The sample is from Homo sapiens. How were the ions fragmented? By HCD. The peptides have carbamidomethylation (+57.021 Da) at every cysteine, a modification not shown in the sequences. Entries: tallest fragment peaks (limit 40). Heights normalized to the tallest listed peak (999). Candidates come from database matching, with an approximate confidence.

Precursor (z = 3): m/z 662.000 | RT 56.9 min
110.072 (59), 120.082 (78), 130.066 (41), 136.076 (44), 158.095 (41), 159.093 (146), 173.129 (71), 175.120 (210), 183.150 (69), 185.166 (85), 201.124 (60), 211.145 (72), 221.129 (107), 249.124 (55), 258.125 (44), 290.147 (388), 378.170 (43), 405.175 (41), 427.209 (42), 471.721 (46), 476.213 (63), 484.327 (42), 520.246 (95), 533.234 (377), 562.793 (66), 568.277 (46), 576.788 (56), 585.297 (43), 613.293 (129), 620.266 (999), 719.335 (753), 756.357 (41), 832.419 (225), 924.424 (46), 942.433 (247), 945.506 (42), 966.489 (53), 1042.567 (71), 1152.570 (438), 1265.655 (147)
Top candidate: WAAFHPTMPLIVSGADDR [high, 99%]
Modifications: none; Elemental formula: C90H134N24O25S; Share of listed intensity explained: 87%; Backbone bonds with an ion: 12 of 17; From protein: Coatomer subunit alpha (COPA, P53621); Protein positions: 210-227; Species: Homo sapiens; Order not shown by the fragments: W1-A2, A3-H5, P6-M8
Interpreted peaks: 175.120 (y1+), 290.147 (y2+), 405.175 (y3+), 476.213 (y4+), 533.234 (y5+), 620.266 (y6+), 719.335 (y7+), 832.419 (y8+), 945.506 (y9+), 1042.567 (y10+), 258.125 (b2+), 613.293 (b5+), 942.433 (b8+), 471.721 (b8++), 520.246 (b9++), 1152.570 (b10+), 576.788 (b10++), 1265.655 (b11+), 158.095 (y1-NH3+), 924.424 (b8-H2O+), 585.297 (a5+), 183.150 (internal-PL-CO), 211.145 (internal-PL), 427.209 (internal-AAFH), 110.072 (imm(H)), 120.082 (imm(F)), 159.093 (imm(W))